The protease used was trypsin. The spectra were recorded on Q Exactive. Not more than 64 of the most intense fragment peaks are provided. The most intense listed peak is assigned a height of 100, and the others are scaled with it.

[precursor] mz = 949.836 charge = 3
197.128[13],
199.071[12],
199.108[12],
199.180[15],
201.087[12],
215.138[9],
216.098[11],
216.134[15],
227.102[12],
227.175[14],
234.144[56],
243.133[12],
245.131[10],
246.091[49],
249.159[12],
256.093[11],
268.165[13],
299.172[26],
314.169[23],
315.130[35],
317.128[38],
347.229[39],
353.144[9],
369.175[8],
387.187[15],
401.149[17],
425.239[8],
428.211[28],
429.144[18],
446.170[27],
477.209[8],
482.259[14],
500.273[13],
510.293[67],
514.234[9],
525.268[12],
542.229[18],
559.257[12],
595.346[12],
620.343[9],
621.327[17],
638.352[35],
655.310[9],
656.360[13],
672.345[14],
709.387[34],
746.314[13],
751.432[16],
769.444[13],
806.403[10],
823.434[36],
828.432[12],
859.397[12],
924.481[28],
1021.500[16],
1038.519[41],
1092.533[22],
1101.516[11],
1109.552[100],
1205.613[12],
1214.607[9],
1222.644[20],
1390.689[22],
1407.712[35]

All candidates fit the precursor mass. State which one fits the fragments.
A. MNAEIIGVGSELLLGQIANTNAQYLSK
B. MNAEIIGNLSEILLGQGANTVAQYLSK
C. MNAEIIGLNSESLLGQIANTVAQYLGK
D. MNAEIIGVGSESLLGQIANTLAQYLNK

Answer: A
Matches (b and y ions) = 19 for A, 10 for B, 5 for C and 8 for D.

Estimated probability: 99%
Annotated peaks: y10+ at 1109.552, y4+ at 510.293, y2+ at 234.144, b2+ at 246.091, y9+ at 1038.519, y3+ at 347.229, b3+ at 317.128, y7+ at 823.434, y5+ at 638.352, y13+ at 1407.712, NAE internal at 315.130, y6+ at 709.387, y8+ at 924.481, NAEI internal at 428.211, b4+ at 446.170, LGQ internal at 299.172, AEI internal at 314.169, y10-NH3+ at 1092.533, y13-NH3+ at 1390.689, y11+ at 1222.644, b4-NH3+ at 429.144, b5-NH3+ at 542.229, y5-NH3+ at 621.327, y9-NH3+ at 1021.500, y2-H2O+ at 216.134, II-CO internal at 199.180, GSEL internal at 387.187, II internal at 227.175, b6+ at 672.345, b5+ at 559.257, b8+ at 828.432, EI internal at 243.133, AE internal at 201.087, y11-NH3+ at 1205.613, NT internal at 216.098, b11+ at 1101.516, y7-NH3+ at 806.403, y5-H2O+ at 620.343, EI-CO internal at 215.138, b12+ at 1214.607, b6-NH3+ at 655.310, NAQY internal at 477.209